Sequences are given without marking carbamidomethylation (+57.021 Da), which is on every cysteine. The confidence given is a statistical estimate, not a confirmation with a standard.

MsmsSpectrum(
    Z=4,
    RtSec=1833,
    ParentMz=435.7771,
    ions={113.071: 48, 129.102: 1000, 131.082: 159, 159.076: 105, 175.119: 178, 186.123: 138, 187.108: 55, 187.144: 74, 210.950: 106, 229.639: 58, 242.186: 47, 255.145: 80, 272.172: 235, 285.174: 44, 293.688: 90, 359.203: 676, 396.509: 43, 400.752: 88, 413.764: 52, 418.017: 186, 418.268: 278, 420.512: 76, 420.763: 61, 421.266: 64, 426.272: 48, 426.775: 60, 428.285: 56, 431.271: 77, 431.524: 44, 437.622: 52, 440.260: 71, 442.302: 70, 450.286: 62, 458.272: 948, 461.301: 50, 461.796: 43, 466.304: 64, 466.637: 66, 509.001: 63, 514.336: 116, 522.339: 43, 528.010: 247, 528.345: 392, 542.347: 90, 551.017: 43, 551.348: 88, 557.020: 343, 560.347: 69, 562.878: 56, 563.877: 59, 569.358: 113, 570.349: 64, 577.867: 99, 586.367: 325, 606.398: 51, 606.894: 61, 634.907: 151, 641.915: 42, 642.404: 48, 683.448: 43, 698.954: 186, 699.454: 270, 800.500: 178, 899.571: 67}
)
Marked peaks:
mz,ion
175.12,y1+ +R
272.17,y2+ +P
359.20,y3+ +S
458.27,y4+ +V
229.64,y4++
586.37,y5+ +K
293.69,y5++
699.45,y6+ +L
800.50,y7+ +T
400.75,y7++
899.57,y8+ +V
450.29,y8++
514.34,y9++ +K
634.91,y11++ +LQ
698.95,y12++ +K
466.30,y12+++
509.00,y13+++ +K
528.01,y14+++ +G
557.02,y15+++ +S
418.02,y15++++
159.08,b2+ +AS
421.27,b8++
577.87,b11++ +VTL
641.92,b12++ +K
461.30,b13+++ +V
255.15,y2-NH3+
440.26,y4-H2O+
285.17,y5-NH3++
461.80,b9-H2O++
569.36,b11-NH3++
131.08,a2+
431.27,precursor-H2O++++
431.52,precursor-NH3++++
186.12,int GK
187.11,int VS
242.19,int KL
428.29,int LKVS
442.30,int KVTL
418.27,y15++++ iso1
466.64,y12+++ iso1
528.35,y14+++ iso1
Suggested sequence: ASGKKLQKVTLKVSPR
Probability: 99%
Precursor error: +0.7 ppm; Matched intensity: 74%; Bonds covered: 14 of 15; Taxon: Homo sapiens; Measured neutral mass: 1739.079 Da; Order taken from the database: L6-Q7

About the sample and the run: This one is from Homo sapiens. Protease used: trypsin. Fragmentation technique: HCD.